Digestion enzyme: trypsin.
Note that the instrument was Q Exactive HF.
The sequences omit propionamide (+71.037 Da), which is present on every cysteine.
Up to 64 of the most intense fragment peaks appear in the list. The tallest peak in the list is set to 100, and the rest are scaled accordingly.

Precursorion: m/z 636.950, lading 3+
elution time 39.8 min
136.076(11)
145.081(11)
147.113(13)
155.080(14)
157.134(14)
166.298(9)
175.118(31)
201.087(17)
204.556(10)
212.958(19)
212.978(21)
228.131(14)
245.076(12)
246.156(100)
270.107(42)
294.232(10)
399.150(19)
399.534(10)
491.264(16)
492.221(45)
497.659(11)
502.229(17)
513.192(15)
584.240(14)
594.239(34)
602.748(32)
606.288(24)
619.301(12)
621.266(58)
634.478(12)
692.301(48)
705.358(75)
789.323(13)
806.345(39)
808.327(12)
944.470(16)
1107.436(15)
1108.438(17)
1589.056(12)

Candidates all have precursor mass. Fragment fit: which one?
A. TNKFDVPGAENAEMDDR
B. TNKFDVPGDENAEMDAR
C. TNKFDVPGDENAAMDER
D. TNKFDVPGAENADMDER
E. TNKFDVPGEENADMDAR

The peptide is TNKFDVPGDENAEMDAR (B).

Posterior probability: 99%
Annotation:
int. PG 155.080
y1 175.118
int. AE 201.087
int. DE 245.076
y2 246.156
int. PGD 270.107
int. PGDE 399.150
b4 491.264
y4 492.221
int. PGDEN 513.192
y11-NH3++ 594.239
y11++ 602.748
b5 606.288
y5 621.266
y6 692.301
b6 705.358
y7-NH3 789.323
y7 806.345
y10 1107.436
y10 13C 1108.438